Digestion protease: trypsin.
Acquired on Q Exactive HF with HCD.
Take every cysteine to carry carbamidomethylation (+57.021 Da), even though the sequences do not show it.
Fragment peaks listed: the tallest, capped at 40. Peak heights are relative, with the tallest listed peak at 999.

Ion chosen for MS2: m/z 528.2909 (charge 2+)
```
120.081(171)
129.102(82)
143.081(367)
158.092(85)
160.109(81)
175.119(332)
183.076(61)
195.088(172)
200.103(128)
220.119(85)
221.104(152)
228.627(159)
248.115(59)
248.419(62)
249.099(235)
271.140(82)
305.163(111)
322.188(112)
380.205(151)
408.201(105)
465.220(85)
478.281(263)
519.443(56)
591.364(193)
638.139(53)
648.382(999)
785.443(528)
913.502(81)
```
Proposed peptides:
1. AAQHGIGVFR 0.99
Formula: C47H74N16O12
Calculated monoisotopic mass: 1054.5672 Da
Precursor error: +0.0 ppm
Explained intensity: 79%
Bond coverage: 7 of 9
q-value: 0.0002
Stretches of unproven order: G7-V8
Annotated peaks:
```
120.081(171) <imm F>
129.102(82) <n/a>
143.081(367) <b2>
158.092(85) <y1-NH3>
160.109(81) <n/a>
175.119(332) <y1>
183.076(61) <n/a>
195.088(172) <internal HG>
200.103(128) <internal AQ>
220.119(85) <n/a>
221.104(152) <n/a>
228.627(159) <n/a>
248.115(59) <n/a>
248.419(62) <n/a>
249.099(235) <n/a>
271.140(82) <b3>
305.163(111) <y2-NH3>
322.188(112) <y2>
380.205(151) <a4>
408.201(105) <b4>
465.220(85) <b5>
478.281(263) <y4>
519.443(56) <n/a>
591.364(193) <y5>
638.139(53) <n/a>
648.382(999) <y6>
785.443(528) <y7>
913.502(81) <y8>
```